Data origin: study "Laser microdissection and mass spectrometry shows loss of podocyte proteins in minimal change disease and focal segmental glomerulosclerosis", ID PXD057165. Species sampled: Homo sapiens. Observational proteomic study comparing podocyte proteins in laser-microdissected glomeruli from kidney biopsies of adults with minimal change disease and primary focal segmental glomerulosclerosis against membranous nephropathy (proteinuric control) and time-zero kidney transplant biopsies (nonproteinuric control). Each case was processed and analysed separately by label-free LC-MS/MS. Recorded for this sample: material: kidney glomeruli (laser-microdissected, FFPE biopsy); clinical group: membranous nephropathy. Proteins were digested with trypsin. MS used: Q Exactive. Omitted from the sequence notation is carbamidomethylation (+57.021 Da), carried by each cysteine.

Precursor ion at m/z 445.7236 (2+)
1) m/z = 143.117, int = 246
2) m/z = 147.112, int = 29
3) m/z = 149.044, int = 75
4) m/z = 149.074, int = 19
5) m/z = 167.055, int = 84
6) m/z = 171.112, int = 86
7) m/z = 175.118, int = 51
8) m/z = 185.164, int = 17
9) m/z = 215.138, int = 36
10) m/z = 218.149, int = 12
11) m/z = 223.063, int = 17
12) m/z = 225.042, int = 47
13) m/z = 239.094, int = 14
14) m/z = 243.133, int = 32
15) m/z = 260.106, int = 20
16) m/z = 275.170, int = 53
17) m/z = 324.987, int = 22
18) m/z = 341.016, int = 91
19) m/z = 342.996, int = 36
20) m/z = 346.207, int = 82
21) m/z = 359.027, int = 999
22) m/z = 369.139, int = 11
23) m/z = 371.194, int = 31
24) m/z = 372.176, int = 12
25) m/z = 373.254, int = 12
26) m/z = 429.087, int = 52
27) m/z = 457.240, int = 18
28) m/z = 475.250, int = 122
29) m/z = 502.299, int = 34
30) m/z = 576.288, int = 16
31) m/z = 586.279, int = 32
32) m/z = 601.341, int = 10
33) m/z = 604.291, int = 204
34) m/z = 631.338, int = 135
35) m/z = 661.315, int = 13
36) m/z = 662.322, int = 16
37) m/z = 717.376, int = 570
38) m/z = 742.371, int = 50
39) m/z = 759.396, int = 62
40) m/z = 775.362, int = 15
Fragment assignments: 175.118: y1 +R, 373.254: y3 +VV, 502.299: y4 +E, 631.338: y5 +E, 759.396: y6 +Q, 260.106: b2 +MQ, 742.371: y6-NH3, 371.194: y6-H2O²⁺
Top hit: MQEEVVR, probability 90%
Elemental formula: C36H63N11O13S | Monoisotopic mass: 889.4328 Da | Share of listed intensity explained: 11% | Cleavages seen: 5 of 6 | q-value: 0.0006 | Protein: Plectin (PLEC, Q15149) | Precursor neutral mass: 889.433 Da